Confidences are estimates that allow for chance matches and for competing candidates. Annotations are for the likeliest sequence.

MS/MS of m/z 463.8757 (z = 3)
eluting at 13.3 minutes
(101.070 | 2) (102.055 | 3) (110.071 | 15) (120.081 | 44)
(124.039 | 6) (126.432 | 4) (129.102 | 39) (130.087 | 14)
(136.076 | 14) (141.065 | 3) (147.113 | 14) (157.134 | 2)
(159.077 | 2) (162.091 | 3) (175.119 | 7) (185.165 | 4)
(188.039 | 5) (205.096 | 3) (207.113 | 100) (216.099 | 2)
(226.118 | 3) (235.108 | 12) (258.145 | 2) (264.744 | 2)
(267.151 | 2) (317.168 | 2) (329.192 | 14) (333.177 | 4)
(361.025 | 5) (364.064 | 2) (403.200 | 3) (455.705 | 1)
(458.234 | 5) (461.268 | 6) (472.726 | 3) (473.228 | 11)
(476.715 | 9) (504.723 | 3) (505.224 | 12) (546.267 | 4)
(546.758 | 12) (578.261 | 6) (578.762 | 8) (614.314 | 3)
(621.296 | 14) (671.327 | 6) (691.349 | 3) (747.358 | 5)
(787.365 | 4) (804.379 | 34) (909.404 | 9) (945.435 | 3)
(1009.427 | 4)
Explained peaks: 147.11 -> y1 +K, 333.18 -> y3 +GE, 461.27 -> y4 +K, 317.17 -> y6(2+) +GD, 747.36 -> y8 +GG, 804.38 -> y9 +G, 504.72 -> y11(2+) +GM[+15.9949], 578.26 -> y12(2+) +F, 235.11 -> b2 +SF, 129.10 -> y1-H2O, 130.09 -> y1-NH3, 258.15 -> y2-H2O, 787.37 -> y9-NH3, 472.73 -> y11-CH4SO(2+), 207.11 -> a2, 205.10 -> int. FG, 102.06 -> immonium E, 120.08 -> immonium F
Top hit: SFFGM[+15.9949]GGGGDKGEK
Match probability: 99%
Modified residues: oxidation on M5
Formula: C59H88N16O21S
Precursor mass error: +1.6 ppm
Matched intensity: 59%
Protein: MEI5 protein (SMACR_08410, A0A8S8ZLR3)
Another precursor seems to contribute: KVAEGEGVYEPGR, 3+, precursor 464.24. Ions: 175.12 -> y1, 329.19 -> y3, 458.23 -> y4, 614.31 -> b6, 621.30 -> y5

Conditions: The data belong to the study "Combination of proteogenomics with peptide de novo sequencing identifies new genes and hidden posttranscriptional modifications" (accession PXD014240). Organism: Sordaria macrospora. Sample details: strain: R19027 (wild type); genotype: wild type; genome: PRJNA391581; material: mycelium; time: 7 days; medium: BMM liquid medium; method: trypsin digestion, pH 8. The enzyme used for digestion was trypsin.